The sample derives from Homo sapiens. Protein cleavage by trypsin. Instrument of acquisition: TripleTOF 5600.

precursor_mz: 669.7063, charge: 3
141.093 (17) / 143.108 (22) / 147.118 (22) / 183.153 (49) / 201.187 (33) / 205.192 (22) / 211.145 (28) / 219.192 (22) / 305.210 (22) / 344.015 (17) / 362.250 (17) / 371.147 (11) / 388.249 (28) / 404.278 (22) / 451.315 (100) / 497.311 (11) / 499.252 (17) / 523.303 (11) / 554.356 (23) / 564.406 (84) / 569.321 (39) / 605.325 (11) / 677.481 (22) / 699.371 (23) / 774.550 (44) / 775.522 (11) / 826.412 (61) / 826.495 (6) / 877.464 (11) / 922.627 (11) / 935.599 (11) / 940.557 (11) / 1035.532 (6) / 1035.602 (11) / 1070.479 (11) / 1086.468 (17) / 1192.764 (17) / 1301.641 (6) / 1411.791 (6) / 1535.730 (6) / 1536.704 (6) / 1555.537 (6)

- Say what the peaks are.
  y1 +K[+304.2054] = 451.315, y2 +L = 564.406, y3 +L = 677.481, y4 +P = 774.550, b2 +[+304.2054]-TY = 569.321, b4 +EQ = 826.412, whole tag = 305.210

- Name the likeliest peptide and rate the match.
  [+304.2054]-TYEQMEFPLLK[+304.2054] (almost certain, 99%)

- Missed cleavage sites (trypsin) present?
  Zero.

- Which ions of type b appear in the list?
  b2 and b4.

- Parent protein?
  Activity-dependent neuroprotector homeobox protein (ADNP, Q9H2P0), residues 718 to 728.